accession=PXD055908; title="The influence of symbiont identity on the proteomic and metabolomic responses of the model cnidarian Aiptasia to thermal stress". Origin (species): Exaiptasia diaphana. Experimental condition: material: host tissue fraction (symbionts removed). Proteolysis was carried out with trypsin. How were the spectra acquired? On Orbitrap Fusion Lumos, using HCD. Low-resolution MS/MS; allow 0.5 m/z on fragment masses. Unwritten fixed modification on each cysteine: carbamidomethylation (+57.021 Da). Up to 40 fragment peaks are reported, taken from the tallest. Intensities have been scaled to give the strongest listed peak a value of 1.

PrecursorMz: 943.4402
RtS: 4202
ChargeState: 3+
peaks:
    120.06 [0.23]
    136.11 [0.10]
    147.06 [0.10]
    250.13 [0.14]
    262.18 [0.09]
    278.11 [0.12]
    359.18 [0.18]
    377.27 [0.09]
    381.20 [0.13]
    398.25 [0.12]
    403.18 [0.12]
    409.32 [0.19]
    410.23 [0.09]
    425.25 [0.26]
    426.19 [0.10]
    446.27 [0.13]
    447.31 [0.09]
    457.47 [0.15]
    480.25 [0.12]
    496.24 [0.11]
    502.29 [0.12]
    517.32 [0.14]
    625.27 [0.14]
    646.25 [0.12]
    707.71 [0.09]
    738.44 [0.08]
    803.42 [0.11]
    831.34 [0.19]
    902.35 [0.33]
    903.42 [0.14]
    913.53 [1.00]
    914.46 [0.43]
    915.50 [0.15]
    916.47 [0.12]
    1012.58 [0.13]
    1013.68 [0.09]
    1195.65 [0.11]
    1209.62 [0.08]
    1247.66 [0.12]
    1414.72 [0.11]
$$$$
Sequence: NYFAEIEQSAFNPASM(+15.99)VPGIEASPDK
Assignment confidence: very strong
Mods: oxidation on M16
Error: -0.8 ppm
Explained intensity: 63%
From protein: Catalase (A0A913WTG8)
Measured neutral mass: 2827.299 Da
Marked peaks: 120.06 -> imm F, 136.11 -> imm Y, 147.06 -> y1, 250.13 -> a2, 262.18 -> y2, 278.11 -> b2, 359.18 -> y3, 425.25 -> b3, 426.19 -> b3 13C, 446.27 -> y4, 457.47 -> y9^2, 496.24 -> b4, 517.32 -> y5, 625.27 -> b5, 646.25 -> y6, 707.71 -> y14^2 or b12^2, 738.44 -> b6, 913.53 -> y9, 914.46 -> y9 13C, 1012.58 -> y10, 1013.68 -> y10 13C, 1414.72 -> b12 or y14